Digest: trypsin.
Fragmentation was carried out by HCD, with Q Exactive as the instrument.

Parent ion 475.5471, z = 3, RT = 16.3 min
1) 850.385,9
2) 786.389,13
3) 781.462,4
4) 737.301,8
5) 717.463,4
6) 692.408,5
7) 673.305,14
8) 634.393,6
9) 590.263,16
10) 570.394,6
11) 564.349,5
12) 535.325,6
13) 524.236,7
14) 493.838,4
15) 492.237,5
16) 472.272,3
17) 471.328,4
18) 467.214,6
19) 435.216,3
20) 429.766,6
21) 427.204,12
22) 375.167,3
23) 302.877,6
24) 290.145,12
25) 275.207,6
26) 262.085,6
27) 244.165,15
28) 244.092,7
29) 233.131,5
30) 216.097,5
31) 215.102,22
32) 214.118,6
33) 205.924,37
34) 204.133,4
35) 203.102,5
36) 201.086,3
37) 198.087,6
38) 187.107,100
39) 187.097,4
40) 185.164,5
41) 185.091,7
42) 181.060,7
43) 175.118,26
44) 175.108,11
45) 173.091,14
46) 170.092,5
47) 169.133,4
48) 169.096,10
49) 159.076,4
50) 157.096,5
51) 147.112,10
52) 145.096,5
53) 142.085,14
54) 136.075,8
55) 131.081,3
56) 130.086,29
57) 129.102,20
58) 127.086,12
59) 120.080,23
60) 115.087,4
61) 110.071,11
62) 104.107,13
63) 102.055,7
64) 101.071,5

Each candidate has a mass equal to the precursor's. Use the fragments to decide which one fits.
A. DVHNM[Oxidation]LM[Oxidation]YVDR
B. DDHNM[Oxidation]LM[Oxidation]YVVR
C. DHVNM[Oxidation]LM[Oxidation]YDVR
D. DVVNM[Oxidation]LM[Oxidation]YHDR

D, namely DVVNM[Oxidation]LM[Oxidation]YHDR. Count the b and y ions that match: 3 for A, 1 for B, 1 for C and 7 for D.

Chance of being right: 0.99
Identified fragments: 110.07 [imm(H)], 136.08 [imm(Y)], 175.12 [y1], 187.11 [a2], 215.10 [b2], 290.15 [y2], 375.17 [int. NM[Oxidation]L], 427.20 [y3], 590.26 [y4], 673.31 [y5-CH4SO], 737.30 [y5], 786.39 [y6-CH4SO], 850.39 [y6]